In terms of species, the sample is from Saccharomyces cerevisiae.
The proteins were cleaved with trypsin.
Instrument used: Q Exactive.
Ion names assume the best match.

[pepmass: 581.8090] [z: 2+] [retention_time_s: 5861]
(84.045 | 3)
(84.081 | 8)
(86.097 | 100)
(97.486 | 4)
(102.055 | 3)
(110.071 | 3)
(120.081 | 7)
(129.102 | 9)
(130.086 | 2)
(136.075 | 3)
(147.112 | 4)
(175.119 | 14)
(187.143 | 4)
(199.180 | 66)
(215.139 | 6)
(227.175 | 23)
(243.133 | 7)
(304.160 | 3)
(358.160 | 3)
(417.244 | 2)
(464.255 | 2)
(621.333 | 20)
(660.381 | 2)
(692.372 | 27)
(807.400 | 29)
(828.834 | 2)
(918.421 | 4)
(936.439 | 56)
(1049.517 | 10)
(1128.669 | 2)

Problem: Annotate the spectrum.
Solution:
- 86.10: imm(L/I)
- 199.18: a2
- 936.44: y8
- 807.40: y7
- 692.37: y6
- 227.18: b2
- 621.33: y5
- 175.12: y1
- 1049.52: y9
- 243.13: LE internal
- 120.08: imm(F)
- 215.14: LE-CO internal
- 918.42: y8-H2O
- 358.16: LED internal
- 84.05: imm(E-H2O)
- 304.16: y2
- 102.06: imm(E)
- 417.24: y3

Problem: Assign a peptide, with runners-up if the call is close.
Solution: LLEDAGFIER
How sure: high, 99%